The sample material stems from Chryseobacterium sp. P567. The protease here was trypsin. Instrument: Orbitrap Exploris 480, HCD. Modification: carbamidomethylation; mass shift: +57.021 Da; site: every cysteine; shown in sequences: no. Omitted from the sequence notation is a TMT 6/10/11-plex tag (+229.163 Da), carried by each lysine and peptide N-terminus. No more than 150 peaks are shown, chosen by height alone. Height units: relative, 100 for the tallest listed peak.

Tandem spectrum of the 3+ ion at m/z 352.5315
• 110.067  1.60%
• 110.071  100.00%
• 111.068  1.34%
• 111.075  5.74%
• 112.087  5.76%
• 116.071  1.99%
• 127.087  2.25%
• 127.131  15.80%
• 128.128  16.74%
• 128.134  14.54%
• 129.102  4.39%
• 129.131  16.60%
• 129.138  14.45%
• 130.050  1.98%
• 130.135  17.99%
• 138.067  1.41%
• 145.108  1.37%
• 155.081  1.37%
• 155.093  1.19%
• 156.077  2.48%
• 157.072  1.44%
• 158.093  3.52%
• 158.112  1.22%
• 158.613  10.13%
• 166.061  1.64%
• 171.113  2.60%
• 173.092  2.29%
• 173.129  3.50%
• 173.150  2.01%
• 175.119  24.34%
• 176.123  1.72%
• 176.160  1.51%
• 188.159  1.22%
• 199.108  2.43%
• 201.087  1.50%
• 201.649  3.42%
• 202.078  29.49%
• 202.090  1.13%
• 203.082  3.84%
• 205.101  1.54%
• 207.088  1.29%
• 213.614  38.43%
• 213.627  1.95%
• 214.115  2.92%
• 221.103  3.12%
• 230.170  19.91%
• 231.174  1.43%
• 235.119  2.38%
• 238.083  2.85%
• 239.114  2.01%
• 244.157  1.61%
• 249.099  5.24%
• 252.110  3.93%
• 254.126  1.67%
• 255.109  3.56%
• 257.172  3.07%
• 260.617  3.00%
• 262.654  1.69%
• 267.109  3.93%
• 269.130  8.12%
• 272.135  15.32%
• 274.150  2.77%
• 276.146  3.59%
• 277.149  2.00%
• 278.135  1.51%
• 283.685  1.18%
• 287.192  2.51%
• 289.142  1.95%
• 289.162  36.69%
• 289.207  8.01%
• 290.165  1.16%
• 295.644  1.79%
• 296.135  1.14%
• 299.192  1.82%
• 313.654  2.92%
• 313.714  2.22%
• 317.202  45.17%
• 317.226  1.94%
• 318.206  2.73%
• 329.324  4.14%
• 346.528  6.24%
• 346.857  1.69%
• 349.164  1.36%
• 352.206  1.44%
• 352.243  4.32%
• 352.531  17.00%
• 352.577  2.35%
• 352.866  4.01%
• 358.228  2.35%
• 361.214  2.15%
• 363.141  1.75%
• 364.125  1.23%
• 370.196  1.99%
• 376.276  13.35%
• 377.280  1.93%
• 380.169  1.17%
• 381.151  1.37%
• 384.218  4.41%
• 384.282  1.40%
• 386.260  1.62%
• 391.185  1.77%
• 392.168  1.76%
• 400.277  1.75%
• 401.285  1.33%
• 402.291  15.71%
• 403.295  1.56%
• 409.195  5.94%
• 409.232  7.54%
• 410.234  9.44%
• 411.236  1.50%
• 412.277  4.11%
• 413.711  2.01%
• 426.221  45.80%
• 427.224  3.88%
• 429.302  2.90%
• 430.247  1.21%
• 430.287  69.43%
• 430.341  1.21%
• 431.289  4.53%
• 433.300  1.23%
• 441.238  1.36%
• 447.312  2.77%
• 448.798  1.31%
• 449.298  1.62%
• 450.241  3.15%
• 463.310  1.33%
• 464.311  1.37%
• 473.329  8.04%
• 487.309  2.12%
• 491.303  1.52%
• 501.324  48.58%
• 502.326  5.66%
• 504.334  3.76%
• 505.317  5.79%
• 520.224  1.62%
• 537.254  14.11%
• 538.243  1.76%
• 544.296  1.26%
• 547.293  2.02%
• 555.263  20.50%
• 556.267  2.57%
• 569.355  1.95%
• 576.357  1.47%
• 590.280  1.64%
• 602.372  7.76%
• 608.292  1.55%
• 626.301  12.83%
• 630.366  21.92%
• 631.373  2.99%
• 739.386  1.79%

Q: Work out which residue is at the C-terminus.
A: R = arginine.

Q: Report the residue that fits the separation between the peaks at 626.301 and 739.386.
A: The difference is 113.085, which corresponds to leucine or isoleucine (L/I), residue mass 113.084.

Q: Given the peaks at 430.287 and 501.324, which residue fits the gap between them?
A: The gap amounts to 71.037; the matching residue is alanine (A) at residue mass 71.037.

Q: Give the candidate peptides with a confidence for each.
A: {"SLAEHNR": "secure, 99%"}

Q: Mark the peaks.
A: 110.071 = immonium H, 430.287 = b2+, 501.324 = b3+, 426.221 = y3+, 317.202 = b1+, 213.614 = y3++, 289.162 = y2+, 175.119 = y1+, 630.366 = b4+, 555.263 = y4+, 230.170 = whole tag, 130.135 = reporter, 352.531 = parent+++, 128.128 = reporter, 129.131 = reporter, 127.131 = reporter, 402.291 = a2+, 272.135 = y2-NH3+, 128.134 = reporter, 129.138 = reporter, 537.254 = y4-H2O+, 626.301 = y5+, 269.130 = y4-H2O++, 473.329 = a3+, 289.207 = a1+, 602.372 = a4+, 346.528 = parent-H2O+++, 409.195 = y3-NH3+, 112.087 = immonium R-NH3, 111.075 = immonium H 13C, 502.326 = b3+ 13C, 249.099 = internal-EH-H2O, 431.289 = b2+ 13C, 384.218 = b5++, 412.277 = b2-H2O+, 352.866 = parent+++ 13C, 252.110 = internal-HN, 267.109 = internal-EH, 427.224 = y3+ 13C, 158.093 = y1-NH3+, 631.373 = b4+ 13C, 313.654 = y5++, 214.115 = y3++ 13C, 318.206 = b1+ 13C, 556.267 = y4+ 13C, 173.092 = internal-AE-CO, 239.114 = internal-EH-CO, 370.196 = y6++, 739.386 = y6+, 363.141 = internal-EHN-H2O, 176.123 = y1+ 13C, 346.857 = parent-NH3+++, 403.295 = a2+ 13C, 608.292 = y5-H2O+, 205.101 = y3-NH3++, 278.135 = y4++, 201.087 = internal-AE, 231.174 = whole tag 13C, 381.151 = internal-EHN, 441.238 = b6++, 290.165 = y2+ 13C

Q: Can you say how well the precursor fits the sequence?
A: Error in ppm: +0.4 (calculated m/z 352.5314).

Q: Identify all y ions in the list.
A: y1, y2, y3, y4, y5 and y6.

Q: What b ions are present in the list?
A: b1, b2, b3, b4, b5 and b6.

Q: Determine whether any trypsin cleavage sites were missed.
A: Count: 0.